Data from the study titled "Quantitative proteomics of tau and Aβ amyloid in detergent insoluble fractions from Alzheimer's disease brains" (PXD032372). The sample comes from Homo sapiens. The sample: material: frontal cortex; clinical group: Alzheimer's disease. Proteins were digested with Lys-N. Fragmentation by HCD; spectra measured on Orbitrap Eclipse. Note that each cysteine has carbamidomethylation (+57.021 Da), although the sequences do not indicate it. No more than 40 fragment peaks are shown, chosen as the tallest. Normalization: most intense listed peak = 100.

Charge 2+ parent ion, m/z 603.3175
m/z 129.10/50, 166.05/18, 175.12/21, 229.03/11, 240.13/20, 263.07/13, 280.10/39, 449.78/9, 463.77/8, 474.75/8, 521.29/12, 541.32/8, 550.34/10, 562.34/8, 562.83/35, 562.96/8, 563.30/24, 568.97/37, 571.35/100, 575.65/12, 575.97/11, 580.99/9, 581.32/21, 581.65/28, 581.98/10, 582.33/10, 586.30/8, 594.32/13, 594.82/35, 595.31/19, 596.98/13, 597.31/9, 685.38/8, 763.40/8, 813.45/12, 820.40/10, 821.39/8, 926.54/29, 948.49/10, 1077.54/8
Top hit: KEKGGKNAINM[Oxidation] [very strong]
Formula: C49H88N16O17S
Calculated monoisotopic mass: 1204.6234 Da
Explained intensity: 24%
Cleavages seen: 6 of 10
Taxon: Homo sapiens
Measured neutral mass: 1204.620 Da
Ions assigned: 166.05 y1+, 240.13 b2-H2O+, 263.07 y2-NH3+, 280.10 y2+, 463.77 b9++, 474.75 y9++, 813.45 b8+, 820.40 y8+, 926.54 b9+, 948.49 y9+, 1077.54 y10+